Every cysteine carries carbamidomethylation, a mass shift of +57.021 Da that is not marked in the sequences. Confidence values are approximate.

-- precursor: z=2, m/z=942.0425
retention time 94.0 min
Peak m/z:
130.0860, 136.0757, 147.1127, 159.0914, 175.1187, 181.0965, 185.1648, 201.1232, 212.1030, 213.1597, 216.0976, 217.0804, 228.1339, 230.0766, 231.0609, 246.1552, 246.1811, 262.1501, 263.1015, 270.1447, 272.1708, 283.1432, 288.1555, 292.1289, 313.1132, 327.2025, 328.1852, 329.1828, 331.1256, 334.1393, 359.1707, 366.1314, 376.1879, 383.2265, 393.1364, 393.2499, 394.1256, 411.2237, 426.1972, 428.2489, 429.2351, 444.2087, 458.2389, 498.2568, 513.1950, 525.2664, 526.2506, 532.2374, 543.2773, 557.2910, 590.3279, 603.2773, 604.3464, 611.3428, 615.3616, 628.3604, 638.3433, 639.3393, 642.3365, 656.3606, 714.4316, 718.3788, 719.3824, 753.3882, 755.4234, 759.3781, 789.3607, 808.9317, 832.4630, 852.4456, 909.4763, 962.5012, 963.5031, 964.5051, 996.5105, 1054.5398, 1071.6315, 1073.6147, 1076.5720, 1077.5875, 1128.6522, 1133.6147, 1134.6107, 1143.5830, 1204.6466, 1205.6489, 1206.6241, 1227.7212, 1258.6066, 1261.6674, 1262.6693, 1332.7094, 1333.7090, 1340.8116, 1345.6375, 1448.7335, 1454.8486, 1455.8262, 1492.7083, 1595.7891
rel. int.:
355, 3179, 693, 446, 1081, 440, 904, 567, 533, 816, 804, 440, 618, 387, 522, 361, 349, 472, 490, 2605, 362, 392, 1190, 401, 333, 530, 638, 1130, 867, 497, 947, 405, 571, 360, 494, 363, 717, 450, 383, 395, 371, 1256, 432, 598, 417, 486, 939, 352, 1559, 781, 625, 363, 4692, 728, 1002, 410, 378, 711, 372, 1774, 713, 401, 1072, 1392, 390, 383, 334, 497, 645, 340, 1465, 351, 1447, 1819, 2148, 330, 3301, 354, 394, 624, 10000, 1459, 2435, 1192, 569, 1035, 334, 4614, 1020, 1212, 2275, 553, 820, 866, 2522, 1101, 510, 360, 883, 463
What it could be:
- VLDTNLVGPFLVAQAVAR, probability 0.99
PTMs: none; Backbone bonds with an ion: 11 of 17; Residues the ladder does not order: V1-L2, P9-L11, A13-V16
Matched peaks:
mz,ion
1128.6522,y11
1227.7212,y12
1071.6315,y10
656.3606,b6
543.2773,b5
444.2087,internal LDTN
329.1828,internal TNL
175.1187,y1
615.3616,y6
526.2506,b5-NH3
185.1648,a2
331.1256,internal DTN
1340.8116,y13
213.1597,b2
714.4316,y7
639.3393,b6-NH3
328.1852,b3
327.2025,internal NLV
1454.8486,y14
525.2664,b5-H2O
411.2237,b4-H2O
428.2489,internal TNLV
755.4234,b7
429.2351,b4
246.1552,y2
313.1132,internal DTN-H2O

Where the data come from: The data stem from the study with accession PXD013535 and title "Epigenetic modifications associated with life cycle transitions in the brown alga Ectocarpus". The sample is from Ectocarpus siliculosus. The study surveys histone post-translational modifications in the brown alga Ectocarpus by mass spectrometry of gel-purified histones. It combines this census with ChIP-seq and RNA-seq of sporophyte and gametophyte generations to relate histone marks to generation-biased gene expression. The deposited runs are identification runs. The proteins had been digested by trypsin. Instrument used: Q Exactive HF-X. Fragmentation used: HCD.